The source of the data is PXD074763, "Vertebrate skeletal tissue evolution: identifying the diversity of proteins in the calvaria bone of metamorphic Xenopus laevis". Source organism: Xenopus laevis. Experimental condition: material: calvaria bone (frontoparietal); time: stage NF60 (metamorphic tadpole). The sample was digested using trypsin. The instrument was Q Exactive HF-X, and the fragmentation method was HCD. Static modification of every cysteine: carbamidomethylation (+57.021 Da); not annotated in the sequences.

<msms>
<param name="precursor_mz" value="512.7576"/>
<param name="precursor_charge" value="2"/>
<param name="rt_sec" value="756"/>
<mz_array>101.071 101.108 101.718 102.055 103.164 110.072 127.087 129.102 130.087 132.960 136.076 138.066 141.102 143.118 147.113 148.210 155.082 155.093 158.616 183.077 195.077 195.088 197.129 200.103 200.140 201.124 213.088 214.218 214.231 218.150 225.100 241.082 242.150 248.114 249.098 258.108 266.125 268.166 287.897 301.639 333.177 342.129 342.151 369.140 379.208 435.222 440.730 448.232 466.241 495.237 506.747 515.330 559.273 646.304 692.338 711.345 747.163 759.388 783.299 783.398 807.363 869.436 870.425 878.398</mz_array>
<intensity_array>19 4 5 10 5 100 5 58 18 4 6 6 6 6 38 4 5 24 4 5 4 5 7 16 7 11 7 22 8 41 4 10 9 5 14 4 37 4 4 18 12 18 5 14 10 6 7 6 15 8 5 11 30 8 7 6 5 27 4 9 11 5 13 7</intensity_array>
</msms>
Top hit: HQLSPEDAK - 0.99
Cleavages seen: 6 of 8
Residues the ladder does not order: H1-Q2, P5-E6
Matched peaks:
immonium Q: 101.071
immonium K: 101.108
immonium E: 102.055
immonium H: 110.072
y1-H2O: 129.102
y1-NH3: 130.087
y1: 147.113
y2-H2O: 200.140
y2-NH3: 201.124
y2: 218.150
QL internal: 242.150
b2-H2O: 248.114
b2-NH3: 249.098
b2: 266.125
y3: 333.177
PED internal: 342.129
b3: 379.208
y8-H2O++: 435.222
b4-H2O: 448.232
b4: 466.241
y5: 559.273
y6: 646.304
b6: 692.338
y7: 759.388
b7: 807.363
y8-H2O: 869.436
y8-NH3: 870.425
b8: 878.398